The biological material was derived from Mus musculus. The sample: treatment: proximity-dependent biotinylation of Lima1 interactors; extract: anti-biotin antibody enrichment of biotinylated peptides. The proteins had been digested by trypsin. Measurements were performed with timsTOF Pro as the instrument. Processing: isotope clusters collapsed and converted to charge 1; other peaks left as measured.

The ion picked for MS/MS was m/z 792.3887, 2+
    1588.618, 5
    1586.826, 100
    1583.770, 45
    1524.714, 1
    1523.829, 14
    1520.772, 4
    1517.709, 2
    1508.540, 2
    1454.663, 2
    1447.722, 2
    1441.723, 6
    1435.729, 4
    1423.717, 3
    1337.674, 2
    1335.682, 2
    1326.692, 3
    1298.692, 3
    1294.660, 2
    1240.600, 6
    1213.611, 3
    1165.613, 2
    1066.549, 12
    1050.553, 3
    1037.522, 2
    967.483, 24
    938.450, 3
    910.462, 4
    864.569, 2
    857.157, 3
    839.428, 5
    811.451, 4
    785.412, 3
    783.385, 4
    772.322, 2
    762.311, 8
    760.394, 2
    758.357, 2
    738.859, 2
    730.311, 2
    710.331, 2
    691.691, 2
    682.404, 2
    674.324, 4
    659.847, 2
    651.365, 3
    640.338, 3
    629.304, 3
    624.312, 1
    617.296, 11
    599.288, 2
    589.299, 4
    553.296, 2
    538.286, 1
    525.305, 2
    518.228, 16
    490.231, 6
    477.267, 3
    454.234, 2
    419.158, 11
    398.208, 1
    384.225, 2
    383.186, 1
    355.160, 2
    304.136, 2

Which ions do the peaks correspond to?
304.14 b3+; 355.16 b4-CH4SO+; 419.16 b4+; 477.27 y5+; 490.23 a5+; 518.23 b5+; 553.30 b6-CH4SO+; 589.30 a6+; 599.29 b6-H2O+; 617.30 b6+; 640.34 y6+; 674.32 b7+; 760.39 p-CH4SO++; 783.39 p-H2O++; 839.43 y8+; 910.46 y9+; 967.48 y10+; 1066.55 y11+; 1165.61 y12+; 1337.67 y14+; 1583.77 p+

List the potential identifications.
M(+15.99)VGDVVGAQAYASTAK - high, 99%

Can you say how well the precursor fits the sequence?
Calculated m/z 792.3903 implies an error of -2.1 ppm.

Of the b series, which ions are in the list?
b3, b4, b5, b6 and b7.

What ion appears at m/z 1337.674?
Identity of m/z 1337.674: y14+ - the last 14 residues (GDVVGAQAYASTAK), charge 1+.